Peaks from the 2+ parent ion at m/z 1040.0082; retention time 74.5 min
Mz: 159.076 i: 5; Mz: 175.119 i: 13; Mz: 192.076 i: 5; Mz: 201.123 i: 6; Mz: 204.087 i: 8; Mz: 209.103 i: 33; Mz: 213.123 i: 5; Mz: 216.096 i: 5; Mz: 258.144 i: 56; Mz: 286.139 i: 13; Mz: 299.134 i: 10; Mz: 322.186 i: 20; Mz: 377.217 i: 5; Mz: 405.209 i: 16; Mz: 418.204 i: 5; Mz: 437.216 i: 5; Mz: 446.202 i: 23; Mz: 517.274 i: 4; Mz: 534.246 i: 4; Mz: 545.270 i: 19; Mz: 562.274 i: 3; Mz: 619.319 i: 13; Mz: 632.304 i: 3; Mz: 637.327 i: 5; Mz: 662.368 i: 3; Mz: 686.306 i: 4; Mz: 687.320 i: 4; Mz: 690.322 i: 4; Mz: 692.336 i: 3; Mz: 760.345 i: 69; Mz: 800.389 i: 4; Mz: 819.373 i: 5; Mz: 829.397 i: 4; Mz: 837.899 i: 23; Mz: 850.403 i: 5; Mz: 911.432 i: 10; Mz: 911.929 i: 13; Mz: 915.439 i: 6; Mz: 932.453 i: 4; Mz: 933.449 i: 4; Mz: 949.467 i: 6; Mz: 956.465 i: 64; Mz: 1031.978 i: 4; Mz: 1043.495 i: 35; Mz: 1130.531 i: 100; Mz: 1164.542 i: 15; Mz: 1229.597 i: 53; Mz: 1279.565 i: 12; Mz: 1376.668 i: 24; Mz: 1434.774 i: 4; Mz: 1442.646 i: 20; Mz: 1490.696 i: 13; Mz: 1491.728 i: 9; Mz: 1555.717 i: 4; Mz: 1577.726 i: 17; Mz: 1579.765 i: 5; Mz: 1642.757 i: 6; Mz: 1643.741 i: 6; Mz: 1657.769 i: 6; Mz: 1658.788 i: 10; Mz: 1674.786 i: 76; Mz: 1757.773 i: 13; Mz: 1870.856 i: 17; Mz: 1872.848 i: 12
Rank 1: TGVFPSNFVSSPVPEETER, 0.99
PTMs: none
Calculated mass: 2077.9956 Da
Precursor error: +3.0 ppm
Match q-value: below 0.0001
From protein: SH3 domain-containing protein (A0A7M7LKL8)
Location: 125-143
Neutral mass: 2078.002 Da
Identified fragments:
  1130.531 y10
  1674.786 b16
  760.345 y6
  956.465 y8
  258.144 b3
  1229.597 y11
  1043.495 y9
  1376.668 y12
  446.202 int(FPSN)
  837.899 y15++
  545.270 int(PSNFV)
  1577.726 y14
  405.209 b4
  1490.696 y13
  175.119 y1
  911.929 y16++ M+1
  299.134 int(PSN)
  911.432 y16++
  1657.769 b16-NH3
  949.467 b9
  850.403 b8
  377.217 a4
  159.076 b2
  534.246 y4
  933.449 b9-NH3 M+1
  932.453 b9-NH3
  686.306 b7-NH3
  829.397 y15-NH3++
  632.304 int(PSNFVS)

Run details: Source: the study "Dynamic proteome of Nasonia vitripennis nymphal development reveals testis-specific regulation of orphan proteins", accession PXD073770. The sample was obtained from Nasonia vitripennis. Digested with trypsin. Note that the instrument was Q Exactive HF.